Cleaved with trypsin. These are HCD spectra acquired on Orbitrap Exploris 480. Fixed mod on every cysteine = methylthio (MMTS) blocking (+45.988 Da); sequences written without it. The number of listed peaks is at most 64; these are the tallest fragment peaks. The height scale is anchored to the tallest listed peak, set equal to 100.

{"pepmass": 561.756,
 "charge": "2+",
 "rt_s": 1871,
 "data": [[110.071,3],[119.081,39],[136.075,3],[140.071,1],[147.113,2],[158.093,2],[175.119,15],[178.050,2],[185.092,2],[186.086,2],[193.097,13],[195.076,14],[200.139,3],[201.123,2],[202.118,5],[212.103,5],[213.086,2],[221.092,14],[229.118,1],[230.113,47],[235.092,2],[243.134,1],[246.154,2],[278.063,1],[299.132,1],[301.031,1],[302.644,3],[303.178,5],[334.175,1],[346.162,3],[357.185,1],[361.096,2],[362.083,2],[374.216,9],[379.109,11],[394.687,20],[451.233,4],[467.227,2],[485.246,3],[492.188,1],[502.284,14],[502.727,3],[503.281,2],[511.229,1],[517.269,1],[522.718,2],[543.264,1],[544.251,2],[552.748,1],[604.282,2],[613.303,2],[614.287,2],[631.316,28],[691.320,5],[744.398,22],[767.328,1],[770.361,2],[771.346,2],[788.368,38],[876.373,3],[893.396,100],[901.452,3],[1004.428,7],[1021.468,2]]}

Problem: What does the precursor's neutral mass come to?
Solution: By the relation M = (m/z − 1.00728) × 2, M is 1121.497 Da.

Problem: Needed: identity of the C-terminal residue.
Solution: Arginine, written R.

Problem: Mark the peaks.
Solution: y1 = 175.119, y2 = 303.178, y3 = 374.216, y5 = 631.316, y6 = 744.398, y7 = 893.396, y8^2 = 511.229, b2 = 230.113, b3 = 379.109, b4 = 492.188, y1-17 = 158.093, y3-17 = 357.185, y4-17 = 485.246, y5-18 = 613.303, y5-17 = 614.287, y7-17 = 876.373, y8-17 = 1004.428, b2-18 = 212.103, b2-17 = 213.086, b3-18 = 361.096, b3-17 = 362.083, a2 = 202.118, p-18^2 = 552.748, LE internal = 243.134, QC internal = 278.063

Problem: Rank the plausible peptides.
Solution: TQCLEQAQR [high]

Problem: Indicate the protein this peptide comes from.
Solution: Sterol O-acyltransferase 2 (Soat2, Q7TQM4), residues 48 to 56 (other genes whose proteins hold it: 1).

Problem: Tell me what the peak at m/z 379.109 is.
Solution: m/z 379.109: b3, the first 3 residues (TQC), charge 1+.

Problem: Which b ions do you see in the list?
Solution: b2, b3 and b4.

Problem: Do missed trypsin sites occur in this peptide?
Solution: Missed cleavages: none.